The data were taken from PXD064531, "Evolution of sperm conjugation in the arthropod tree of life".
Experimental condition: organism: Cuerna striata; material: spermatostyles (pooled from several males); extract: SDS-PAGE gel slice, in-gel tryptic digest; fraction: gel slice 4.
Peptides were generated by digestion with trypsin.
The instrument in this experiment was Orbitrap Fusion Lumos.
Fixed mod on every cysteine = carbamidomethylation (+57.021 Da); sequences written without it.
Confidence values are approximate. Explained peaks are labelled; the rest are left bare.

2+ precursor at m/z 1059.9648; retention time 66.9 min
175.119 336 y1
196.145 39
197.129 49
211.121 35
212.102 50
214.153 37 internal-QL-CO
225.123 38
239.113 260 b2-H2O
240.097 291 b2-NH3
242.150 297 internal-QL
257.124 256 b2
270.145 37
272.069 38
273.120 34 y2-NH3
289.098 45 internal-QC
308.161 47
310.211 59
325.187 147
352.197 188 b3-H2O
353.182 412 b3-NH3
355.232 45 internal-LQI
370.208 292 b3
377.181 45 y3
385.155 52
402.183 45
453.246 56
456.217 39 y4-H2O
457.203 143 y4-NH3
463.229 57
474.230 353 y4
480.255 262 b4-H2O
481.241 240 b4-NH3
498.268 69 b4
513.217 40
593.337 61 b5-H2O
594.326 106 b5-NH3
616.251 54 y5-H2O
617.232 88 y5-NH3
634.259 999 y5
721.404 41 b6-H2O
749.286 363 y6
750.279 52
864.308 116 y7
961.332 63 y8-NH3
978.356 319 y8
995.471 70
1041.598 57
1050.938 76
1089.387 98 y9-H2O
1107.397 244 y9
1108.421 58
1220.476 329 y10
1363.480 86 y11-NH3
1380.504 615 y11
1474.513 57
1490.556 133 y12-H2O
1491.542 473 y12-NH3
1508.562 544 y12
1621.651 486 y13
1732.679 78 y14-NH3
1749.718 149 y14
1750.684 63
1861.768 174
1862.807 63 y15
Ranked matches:
#1 QQLQIQCLENDDCPSDR, 99%
Modifications: only the fixed ones | Calculated monoisotopic mass: 2117.9106 Da | Bond coverage: 14 of 16 | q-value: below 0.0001 | Protein: EGF-like domain-containing protein (g.38435, A0A1B6FSL8) | Precursor neutral mass: 2117.915 Da